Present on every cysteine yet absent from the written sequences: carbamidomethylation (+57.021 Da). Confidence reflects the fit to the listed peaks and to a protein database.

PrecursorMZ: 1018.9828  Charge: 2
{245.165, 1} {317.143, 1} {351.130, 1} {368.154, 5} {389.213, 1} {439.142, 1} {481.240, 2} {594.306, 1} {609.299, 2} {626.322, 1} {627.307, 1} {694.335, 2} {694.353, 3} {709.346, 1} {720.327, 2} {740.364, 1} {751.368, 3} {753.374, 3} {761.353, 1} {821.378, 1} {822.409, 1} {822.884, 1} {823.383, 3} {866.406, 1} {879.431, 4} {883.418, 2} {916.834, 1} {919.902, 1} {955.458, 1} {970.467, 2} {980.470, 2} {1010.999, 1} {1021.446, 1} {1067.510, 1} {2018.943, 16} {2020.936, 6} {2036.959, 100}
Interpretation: QQQLQQESSTGAGTGFVDR
Certainty: 0.99
Elemental formula: C83H133N27O33
Share of listed intensity explained: 73%
Bond coverage: 9 of 18
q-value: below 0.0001
Protein's organism: Saccharomyces cerevisiae
Order not shown by the fragments: Q1-Q5, Q6-E7, T14-F16, V17-R19
Ions assigned:
ion	m/z
y3+	389.213
y6+	694.353
y7+	751.368
y8+	822.409
y9+	879.431
y10+	980.470
y11+	1067.510
b5+	626.322
b7+	883.418
b8+	970.467
y15-H2O++	761.353
b3-NH3+	368.154
b4-NH3+	481.240
b5-NH3+	609.299
b7-NH3+	866.406
parent+	2036.959

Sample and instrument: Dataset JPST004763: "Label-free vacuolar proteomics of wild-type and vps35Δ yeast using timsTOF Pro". Sample species: Saccharomyces cerevisiae. Recorded for this sample: strain: BY4741; material: isolated vacuoles; genotype: vps35 deletion; time: stationary phase. The digest was prepared with trypsin. Source instrument: timsTOF Pro.